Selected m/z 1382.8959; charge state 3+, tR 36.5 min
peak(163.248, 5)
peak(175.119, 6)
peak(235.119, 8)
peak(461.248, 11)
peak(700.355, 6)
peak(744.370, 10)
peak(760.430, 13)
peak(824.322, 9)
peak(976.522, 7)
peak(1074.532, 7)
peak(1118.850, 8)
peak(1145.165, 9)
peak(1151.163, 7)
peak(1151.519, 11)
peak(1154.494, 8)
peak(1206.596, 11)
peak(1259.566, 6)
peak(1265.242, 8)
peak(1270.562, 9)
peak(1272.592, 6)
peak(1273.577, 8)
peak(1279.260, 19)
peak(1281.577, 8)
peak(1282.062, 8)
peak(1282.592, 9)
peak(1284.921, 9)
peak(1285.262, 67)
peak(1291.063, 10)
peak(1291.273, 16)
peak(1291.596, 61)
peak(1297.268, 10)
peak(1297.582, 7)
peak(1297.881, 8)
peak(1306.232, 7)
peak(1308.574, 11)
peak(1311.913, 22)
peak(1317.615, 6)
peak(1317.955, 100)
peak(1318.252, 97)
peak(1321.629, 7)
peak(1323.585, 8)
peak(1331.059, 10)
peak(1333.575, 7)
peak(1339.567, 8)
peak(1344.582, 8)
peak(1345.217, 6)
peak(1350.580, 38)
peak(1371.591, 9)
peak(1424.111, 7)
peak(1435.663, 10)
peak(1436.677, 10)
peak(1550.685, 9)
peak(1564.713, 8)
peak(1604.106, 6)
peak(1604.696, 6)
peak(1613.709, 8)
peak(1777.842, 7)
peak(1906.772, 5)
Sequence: T[Phospho]GGIGDSRPPS[Phospho]FHPHAGGGS[Phospho]QENLDNDTETDSLVSAQR, low, 45%; else T[Phospho]GGIGDS[Phospho]RPPSFHPHAGGGS[Phospho]QENLDNDTETDSLVSAQR, very low, 20%; else TGGIGDS[Phospho]RPPS[Phospho]FHPHAGGGS[Phospho]QENLDNDTETDSLVSAQR, very low, 15%
Same sequence; the site is what is uncertain.
Neutral mass: 4145.666 Da
Fragment assignments, taking the likeliest candidate: y1 175.119, y4 461.248, y7 760.430, b8 824.322, y9 976.522, y11 1206.596, y24-H2O 2+ 1282.062, y24 2+ 1291.063, y12 1321.629, y25-NH3 2+ 1331.059, y25 2+ 1339.567, b13-H3PO4 1371.591, y13 1435.663, y13 isotope 1436.677, y14 1550.685, y16 1777.842

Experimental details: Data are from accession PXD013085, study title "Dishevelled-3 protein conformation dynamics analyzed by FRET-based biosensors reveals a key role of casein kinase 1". The biological source of the sample is Homo sapiens. Sample details: strain: HEK293; material: immunoprecipitated FLAG-DVL3 gel band from cells; genotype: FLAG-DVL3 overexpression; extract: TiO2 phosphopeptide enrichment; method: nanoLC-MS/MS DDA HCD, 65 min gradient. Peptides were generated by digestion with trypsin. Fragmentation: HCD.